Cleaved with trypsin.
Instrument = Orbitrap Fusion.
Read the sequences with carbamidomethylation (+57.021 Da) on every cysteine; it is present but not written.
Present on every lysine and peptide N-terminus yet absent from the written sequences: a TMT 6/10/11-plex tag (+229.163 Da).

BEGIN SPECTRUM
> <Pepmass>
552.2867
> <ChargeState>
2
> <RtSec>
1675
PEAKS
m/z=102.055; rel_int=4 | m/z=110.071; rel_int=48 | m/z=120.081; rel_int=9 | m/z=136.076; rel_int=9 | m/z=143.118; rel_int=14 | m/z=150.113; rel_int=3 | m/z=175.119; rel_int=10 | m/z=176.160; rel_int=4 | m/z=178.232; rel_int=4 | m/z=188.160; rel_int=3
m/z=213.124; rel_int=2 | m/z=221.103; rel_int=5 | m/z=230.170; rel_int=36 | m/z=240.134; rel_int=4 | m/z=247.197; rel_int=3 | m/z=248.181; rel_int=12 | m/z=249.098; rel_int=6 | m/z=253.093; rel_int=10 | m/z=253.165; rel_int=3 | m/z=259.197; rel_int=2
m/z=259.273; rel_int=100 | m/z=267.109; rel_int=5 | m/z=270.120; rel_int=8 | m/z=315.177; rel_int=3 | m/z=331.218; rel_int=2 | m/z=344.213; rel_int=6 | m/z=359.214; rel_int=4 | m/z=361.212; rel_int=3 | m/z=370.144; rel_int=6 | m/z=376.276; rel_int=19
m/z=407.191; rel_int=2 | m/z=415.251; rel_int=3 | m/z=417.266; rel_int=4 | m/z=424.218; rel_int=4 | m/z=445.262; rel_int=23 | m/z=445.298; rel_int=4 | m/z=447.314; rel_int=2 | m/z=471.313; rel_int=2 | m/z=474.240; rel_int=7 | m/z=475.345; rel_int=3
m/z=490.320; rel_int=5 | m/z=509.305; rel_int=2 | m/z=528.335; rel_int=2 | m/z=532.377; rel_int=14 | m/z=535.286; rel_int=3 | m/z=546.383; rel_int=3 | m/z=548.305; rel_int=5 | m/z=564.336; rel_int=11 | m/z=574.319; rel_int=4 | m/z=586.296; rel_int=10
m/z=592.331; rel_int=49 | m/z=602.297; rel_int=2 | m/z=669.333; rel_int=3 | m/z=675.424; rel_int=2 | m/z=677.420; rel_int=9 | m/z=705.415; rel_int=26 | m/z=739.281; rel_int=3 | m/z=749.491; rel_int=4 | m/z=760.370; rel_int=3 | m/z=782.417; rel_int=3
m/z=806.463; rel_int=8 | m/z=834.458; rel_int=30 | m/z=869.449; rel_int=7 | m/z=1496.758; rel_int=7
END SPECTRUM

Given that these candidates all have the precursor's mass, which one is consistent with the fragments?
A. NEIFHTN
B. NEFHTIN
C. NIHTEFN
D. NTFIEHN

D - NTFIEHN. The b and y ions that match come to 2 for A, 2 for B, 2 for C and 7 for D.

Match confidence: fairly high
Matched peaks: 102.06: imm(E) | 110.07: imm(H) | 120.08: imm(F) | 230.17: whole tag | 253.09: y2-NH3 | 270.12: y2 | 344.21: b1 | 417.27: a2 | 445.26: b2 | 564.34: a3 | 574.32: b3-H2O | 592.33: b3 | 677.42: a4 | 705.42: b4 | 760.37: y6 | 806.46: a5 | 834.46: b5